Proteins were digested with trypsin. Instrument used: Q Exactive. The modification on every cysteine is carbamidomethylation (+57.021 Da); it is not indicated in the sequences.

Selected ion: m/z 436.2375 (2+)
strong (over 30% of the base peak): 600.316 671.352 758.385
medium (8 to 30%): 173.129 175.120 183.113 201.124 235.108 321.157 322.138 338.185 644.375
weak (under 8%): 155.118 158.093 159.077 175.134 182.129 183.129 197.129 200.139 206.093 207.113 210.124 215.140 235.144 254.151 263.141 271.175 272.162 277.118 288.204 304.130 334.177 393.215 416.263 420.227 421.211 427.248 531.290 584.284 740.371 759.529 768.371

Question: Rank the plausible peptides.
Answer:
- ISAYVYR 99%

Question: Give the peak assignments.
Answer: y6 at 758.39; y5 at 671.35; y4 at 600.32; b2-H2O at 183.11; a2 at 173.13; y1 at 175.12; y2-NH3 at 321.16; b2 at 201.12; y2 at 338.19; internal AY at 235.11; internal AY-CO at 207.11; internal YV-CO at 235.14; y6-H2O at 740.37; b3-H2O at 254.15; y3-NH3 at 420.23; internal SAYV at 421.21; internal YV at 263.14; y1-NH3 at 158.09; internal AYV at 334.18; internal SA at 159.08; b3 at 272.16

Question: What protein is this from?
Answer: Clathrin heavy chain (CHC, B7G4Y3, Phaeodactylum tricornutum), residues 1522 to 1528 (not unique: other genes encoding it, 3).